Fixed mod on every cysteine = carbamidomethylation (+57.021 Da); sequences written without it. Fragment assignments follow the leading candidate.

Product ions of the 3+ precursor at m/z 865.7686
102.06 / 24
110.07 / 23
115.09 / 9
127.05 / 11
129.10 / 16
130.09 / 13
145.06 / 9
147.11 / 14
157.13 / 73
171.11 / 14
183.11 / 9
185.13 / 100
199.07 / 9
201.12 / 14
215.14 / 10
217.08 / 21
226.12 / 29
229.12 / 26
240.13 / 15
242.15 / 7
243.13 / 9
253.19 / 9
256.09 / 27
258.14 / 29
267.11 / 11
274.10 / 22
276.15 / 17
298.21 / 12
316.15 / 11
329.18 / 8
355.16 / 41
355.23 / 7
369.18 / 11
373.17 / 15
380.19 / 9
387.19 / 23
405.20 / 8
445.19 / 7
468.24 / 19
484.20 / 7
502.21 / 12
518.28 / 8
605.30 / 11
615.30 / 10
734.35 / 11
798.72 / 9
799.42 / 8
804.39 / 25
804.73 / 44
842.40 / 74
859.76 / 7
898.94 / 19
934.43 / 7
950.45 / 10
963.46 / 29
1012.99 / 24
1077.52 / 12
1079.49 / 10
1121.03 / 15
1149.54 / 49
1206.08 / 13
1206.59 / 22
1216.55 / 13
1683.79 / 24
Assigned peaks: imm(E) (102.06); imm(H) (110.07); int. GS-18 (127.05); y1-18 (129.10); y1-17 (130.09); int. GS (145.06); y1 (147.11); a2 (157.13); int. IG (171.11); b2 (185.13); int. SE-18 (199.07); int. EV-28 (201.12); int. EI-28 (215.14); int. SE (217.08); int. PQ (226.12); int. EV (229.12); int. AIG (242.15); int. EI (243.13); int. GSE-18 (256.09); y2-18 (258.14); int. HE (267.11); int. GSE (274.10); y2 (276.15); b3 (298.21); int. SEV (316.15); int. AIGS (329.18); int. PQE (355.16); b4 (355.23); int. GSEV (373.17); int. ELH (380.19); y3-18 (387.19); y3 (405.20); int. SEVE (445.19); int. EIPQ (468.24); y4 (518.28); int. PQELH (605.30); int. PQELHE (734.35); b8 (799.42); y21^3 (804.39); y21^3 M+1 (804.73); y14^2 (842.40); precursor-18^3 (859.76); y15^2 (898.94); y8 (950.45); y16^2 (963.46); y17^2 (1012.99); y18^2 (1077.52); y9 (1079.49); y19^2 (1121.03); y20^2 (1149.54); y21^2 (1206.08); y21^2 M+1 (1206.59); y10 (1216.55); y14 (1683.79)
Best candidate: IAIGSEVEIPQELHEAETMLEEK
Match probability: 99%
Molecular formula: C112H183N27O41S | Calculated mass: 2594.2785 Da | Protein: Bm5950, isoform a (Bm5950, A0A0J9XPZ5) | Position in protein: 209-231 | Organism: Brugia malayi

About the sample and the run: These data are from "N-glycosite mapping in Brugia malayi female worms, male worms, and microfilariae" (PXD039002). Sample: Brugia malayi. Conditions of this sample: material: whole worms; time: adult male; treatment: PNGase F deglycosylation in 18O water; extract: total tryptic peptides (no enrichment). Proteins were digested with trypsin. Acquired on Q Exactive.